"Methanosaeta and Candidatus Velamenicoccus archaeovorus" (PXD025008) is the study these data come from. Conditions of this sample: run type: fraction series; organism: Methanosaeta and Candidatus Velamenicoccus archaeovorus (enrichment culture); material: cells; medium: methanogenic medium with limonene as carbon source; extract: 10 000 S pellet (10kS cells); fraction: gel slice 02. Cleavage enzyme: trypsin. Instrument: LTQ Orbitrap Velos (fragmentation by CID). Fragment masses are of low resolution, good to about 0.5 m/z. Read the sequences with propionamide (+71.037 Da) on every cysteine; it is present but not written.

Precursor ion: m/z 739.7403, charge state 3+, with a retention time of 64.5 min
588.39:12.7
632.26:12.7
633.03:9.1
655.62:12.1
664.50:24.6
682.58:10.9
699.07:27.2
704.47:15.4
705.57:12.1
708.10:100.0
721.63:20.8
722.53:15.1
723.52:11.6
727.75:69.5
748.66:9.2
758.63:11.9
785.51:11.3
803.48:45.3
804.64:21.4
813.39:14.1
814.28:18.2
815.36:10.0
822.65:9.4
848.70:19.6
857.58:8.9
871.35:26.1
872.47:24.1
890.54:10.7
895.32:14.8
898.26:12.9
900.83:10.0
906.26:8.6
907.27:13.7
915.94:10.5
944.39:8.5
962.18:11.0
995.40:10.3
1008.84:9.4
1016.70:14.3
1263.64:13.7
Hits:
1. FEQVSLVSPVGTGGTGLGLSIAK (prob. 90%)
PTMs: none
Elemental formula: C99H165N25O32
Precursor error: -2.8 ppm
Intensity explained: 46%
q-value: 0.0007
Observed mass: 2216.199 Da
Stretches of unproven order: F1-Q3, P9-T15, G16-L17, G18-L19, I21-K23
What each peak is: 588.39 = y(6), 664.50 = y(15)++, 704.47 = b(6), 708.10 = y(16)++, 721.63 = b(15)-H2O++, 758.63 = y(8), 785.51 = b(7)-H2O, 803.48 = b(7), 804.64 = b(7) 13C, 814.28 = y(18)++, 857.58 = y(19)++, 890.54 = b(8), 900.83 = b(19)++, 907.27 = y(20)++, 944.39 = b(20)++